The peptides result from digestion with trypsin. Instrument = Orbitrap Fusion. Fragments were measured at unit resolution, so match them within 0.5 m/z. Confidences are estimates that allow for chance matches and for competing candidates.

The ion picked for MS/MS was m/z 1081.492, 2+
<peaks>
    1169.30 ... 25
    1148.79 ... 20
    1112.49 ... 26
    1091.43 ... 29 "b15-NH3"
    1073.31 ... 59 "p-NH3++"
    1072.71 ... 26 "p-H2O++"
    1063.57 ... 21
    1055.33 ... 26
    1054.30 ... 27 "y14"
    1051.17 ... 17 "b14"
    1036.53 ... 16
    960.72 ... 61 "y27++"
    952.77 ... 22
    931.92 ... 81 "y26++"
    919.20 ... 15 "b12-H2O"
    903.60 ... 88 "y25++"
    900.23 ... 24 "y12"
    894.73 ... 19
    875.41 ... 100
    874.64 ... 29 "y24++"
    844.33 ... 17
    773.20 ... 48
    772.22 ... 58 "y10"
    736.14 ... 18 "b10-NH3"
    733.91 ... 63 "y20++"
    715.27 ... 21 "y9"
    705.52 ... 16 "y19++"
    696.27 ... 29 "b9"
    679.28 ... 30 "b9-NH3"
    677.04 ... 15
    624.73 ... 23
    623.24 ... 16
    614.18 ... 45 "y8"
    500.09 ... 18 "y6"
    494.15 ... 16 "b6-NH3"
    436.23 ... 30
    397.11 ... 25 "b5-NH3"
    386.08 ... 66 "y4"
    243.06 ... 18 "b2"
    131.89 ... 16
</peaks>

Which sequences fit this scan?
NQGGGPGGAGPSGGGPGGAGTGGGGPGGR
Est. probability: 99%

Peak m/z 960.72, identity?
The m/z 960.72 peak is y27++, meaning the last 27 residues (GGGPGGAGPSGGGPGGAGTGGGGPGGR), charge 2+.

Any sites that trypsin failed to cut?
Missed sites: 0.

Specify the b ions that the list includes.
b2, b9 and b14.

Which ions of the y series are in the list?
y4, y6, y8, y9, y10, y12, y14, y19, y20, y24, y25, y26 and y27.